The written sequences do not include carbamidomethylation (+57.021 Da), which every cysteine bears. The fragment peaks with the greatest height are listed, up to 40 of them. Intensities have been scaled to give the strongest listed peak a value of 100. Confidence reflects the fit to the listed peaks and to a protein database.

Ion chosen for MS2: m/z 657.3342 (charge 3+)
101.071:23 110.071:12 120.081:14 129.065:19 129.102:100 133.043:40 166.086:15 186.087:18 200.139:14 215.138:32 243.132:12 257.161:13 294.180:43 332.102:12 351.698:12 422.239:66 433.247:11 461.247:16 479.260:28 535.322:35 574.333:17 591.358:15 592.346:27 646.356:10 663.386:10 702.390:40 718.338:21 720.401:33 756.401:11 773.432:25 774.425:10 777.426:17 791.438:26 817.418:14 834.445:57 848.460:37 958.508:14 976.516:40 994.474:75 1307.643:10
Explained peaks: {"994.474": "y9", "422.239": "y4", "834.445": "y8", "294.180": "y2", "133.043": "C(cam) immonium", "702.390": "b6-H2O", "976.516": "b9", "848.460": "b8", "535.322": "y5", "720.401": "b6", "215.138": "a2", "479.260": "b4", "592.346": "b5", "791.438": "b7", "773.432": "b7-H2O", "101.071": "Q immonium", "718.338": "b13 2+", "129.065": "int(AG)", "186.087": "int(GQ)", "574.333": "b5-H2O", "777.426": "y7", "461.247": "b4-H2O", "166.086": "y1", "817.418": "y8-NH3", "958.508": "b9-H2O", "120.081": "F immonium", "200.139": "int(AK)", "257.161": "int(GAK)", "243.132": "b2", "332.102": "int(CGN)", "351.698": "b6-H2O 2+", "110.071": "H immonium", "663.386": "y6", "646.356": "y6-NH3"}
Call: EIVHIQAGQCGNQIGAKF
P(correct): 0.50
Other candidates: EIVHLQAGQCGNQIGAKF - 0.50
The I/L forms fit the peaks equally well.

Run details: Taxonomy: Homo sapiens. The fragments were produced by HCD.